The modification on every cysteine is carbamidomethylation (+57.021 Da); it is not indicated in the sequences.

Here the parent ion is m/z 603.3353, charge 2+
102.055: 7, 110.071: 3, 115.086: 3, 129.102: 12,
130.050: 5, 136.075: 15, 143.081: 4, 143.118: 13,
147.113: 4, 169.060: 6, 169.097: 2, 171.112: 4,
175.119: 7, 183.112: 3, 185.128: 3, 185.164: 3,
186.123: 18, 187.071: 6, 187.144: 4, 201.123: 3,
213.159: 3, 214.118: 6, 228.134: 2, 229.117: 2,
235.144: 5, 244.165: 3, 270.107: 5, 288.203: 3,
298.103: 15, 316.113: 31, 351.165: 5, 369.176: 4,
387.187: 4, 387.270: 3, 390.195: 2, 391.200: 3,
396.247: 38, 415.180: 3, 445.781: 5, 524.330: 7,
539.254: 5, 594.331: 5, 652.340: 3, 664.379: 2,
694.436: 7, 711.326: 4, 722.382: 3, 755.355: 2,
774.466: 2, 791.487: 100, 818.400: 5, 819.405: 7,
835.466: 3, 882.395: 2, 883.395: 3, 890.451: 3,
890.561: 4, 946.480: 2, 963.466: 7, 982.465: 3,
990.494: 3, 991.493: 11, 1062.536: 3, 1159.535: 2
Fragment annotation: 175.119 -> y1 +R, 288.203 -> y2 +I, 387.270 -> y3 +V, 524.330 -> y4 +H, 694.436 -> y6 +GI, 791.487 -> y7 +P, 396.247 -> y7^2, 890.561 -> y8 +V, 445.781 -> y8^2, 187.071 -> b2 +EG, 316.113 -> b3 +E, 415.180 -> b4 +V, 819.405 -> b8, 774.466 -> y7-17, 169.060 -> b2-18, 298.103 -> b3-18, 102.055 -> a1, 387.187 -> a4, 594.331 -> precursor-18^2, 143.118 -> int(GI-28), 171.112 -> int(GI), 185.164 -> int(VI-28), 201.123 -> int(EV-28), 213.159 -> int(VI), 229.117 -> int(EV), 110.071 -> immonium H
Sequences that fit:
* EGEVPGIHVIR, 0.99
Chemical formula: C53H88N16O16; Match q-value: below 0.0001; Order not shown by the fragments: E1-G2, G6-I7

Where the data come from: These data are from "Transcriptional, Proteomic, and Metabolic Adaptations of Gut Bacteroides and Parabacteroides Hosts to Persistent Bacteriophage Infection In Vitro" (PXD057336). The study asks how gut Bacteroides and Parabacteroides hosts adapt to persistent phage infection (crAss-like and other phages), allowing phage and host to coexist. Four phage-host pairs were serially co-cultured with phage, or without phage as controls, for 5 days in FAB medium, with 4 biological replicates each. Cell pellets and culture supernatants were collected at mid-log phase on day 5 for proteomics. Protein digestion was performed with trypsin. How were the spectra acquired? On Orbitrap Exploris 480, using HCD.